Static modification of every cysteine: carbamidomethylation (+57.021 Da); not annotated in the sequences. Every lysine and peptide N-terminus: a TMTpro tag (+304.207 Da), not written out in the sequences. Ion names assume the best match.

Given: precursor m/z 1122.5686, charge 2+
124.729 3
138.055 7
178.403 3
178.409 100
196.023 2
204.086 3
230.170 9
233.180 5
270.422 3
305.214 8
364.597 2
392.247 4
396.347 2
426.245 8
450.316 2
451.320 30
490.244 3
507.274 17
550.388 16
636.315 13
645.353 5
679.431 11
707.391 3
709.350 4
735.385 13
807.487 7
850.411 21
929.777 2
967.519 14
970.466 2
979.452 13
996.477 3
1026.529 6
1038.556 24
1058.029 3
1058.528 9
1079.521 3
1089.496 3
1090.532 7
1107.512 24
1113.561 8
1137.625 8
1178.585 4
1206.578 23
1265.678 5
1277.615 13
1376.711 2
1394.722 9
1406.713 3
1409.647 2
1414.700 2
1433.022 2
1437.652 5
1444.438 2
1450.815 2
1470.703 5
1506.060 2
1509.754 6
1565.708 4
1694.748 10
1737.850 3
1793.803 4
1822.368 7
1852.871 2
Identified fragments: y1 +K (451.320), y2 +V (550.388), y3 +E (679.431), y4 +Q (807.487), y5 +C (967.519), y6 +A (1038.556), y7 +V (1137.625), y8 +Q (1265.678), y9 +E (1394.722), y10 +D (1509.754), y12 +EV (1737.850), b1 +S (392.247), b2 +D (507.274), b3 +E (636.315), b4 +V (735.385), b5 +D (850.411), b6 +E (979.452), b7 +Q (1107.512), b8 +V (1206.578), b9 +A (1277.615), b10 +C (1437.652), b11 +Q (1565.708), b12 +E (1694.748), b13 +V (1793.803), y9-H2O (1376.711), b7-H2O (1089.496), a4 (707.391), a7 (1079.521), a8 (1178.585), a10 (1409.647), prec-H2O++ (1113.561), whole tag (305.214)
Best match: SDEVDEQVACQEVK (confidence 0.99)
Modified residues: only the fixed ones
Chemical formula: C81[13C]14H156N20[15N]4O35S
Calculated mass: 2243.1237 Da
Matched intensity: 60%
Backbone bonds with an ion: 13 of 13
Protein: A-kinase anchor protein 12 (AKAP12, Q02952)
Taxon: Homo sapiens

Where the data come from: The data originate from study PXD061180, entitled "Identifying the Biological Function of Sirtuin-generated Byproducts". organism=Homo sapiens. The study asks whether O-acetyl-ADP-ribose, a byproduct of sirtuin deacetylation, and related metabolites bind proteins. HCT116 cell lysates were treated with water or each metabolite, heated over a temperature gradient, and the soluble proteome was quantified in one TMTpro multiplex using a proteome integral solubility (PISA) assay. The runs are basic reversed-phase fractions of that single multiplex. Sample conditions: strain: HCT116; material: cell lysate; extract: soluble fraction after 48-58 °C heat gradient; multiplexed treatments: water control, O-acetyl-ADP-ribose, ADP-ribose, nicotinamide, NAD, AMP (1 mM each). Proteins were subjected to digestion with trypsin. Mass spectrometer Orbitrap Fusion Lumos, fragmentation HCD.